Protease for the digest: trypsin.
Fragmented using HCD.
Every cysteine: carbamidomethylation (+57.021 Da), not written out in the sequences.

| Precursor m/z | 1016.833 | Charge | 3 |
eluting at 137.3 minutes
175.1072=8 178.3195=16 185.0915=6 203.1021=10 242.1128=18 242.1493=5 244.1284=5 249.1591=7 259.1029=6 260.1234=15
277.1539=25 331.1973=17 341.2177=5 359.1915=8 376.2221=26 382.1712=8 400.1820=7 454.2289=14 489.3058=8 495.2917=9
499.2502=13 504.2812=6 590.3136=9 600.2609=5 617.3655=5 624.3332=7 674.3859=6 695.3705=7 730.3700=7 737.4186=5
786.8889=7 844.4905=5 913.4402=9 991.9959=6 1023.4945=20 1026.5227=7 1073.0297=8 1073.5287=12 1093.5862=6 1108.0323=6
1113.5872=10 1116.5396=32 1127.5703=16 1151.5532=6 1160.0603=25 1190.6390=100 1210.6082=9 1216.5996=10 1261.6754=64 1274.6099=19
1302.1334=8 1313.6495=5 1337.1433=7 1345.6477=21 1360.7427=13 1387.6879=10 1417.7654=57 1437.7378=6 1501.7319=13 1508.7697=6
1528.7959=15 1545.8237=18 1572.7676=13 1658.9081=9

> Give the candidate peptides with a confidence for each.
  TTGVSGNLSSVGSDTLANLM(ox)TLW(diox)AEGYKK (0.90)

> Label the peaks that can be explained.
1116.5396  y20(2+)
1160.0603  y21(2+)
1345.6477  y25(2+)
1023.4945  y18(2+)
1274.6099  y10
242.1128  b3-18
331.1973  a4
1127.5703  y9
260.1234  b3
1572.7676  y13
1501.7319  y12
1073.5287  y19(2+) isotope
203.1021  b2
1216.5996  y22(2+)
1387.6879  y11
913.4402  y7
1210.6082  y10-64
495.2917  y4
1302.1334  y24(2+)
1073.0297  y19(2+)
175.1072  a2
359.1915  b4
730.3700  b8
786.8889  y13(2+)
1026.5227  y8
695.3705  y6
624.3332  y5
1337.1433  y25-17(2+)
1108.0323  y20-17(2+)
1151.5532  y21-17(2+)
185.0915  b2-18
1508.7697  y13-64
259.1029  internal SGN
1437.7378  y12-64
244.1284  internal GVS
1313.6495  y25-64(2+)
600.2609  b7-17

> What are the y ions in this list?
y4, y5, y6, y7, y8, y9, y10, y11, y12, y13, y18, y19, y20, y21, y22, y24 and y25.

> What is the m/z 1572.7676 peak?
m/z 1572.7676 is due to y13, that is, the last 13 residues (ANLMTLWAEGYKK), charge 1+.

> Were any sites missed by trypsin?
1: after K28.

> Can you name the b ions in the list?
b2, b3, b4 and b8.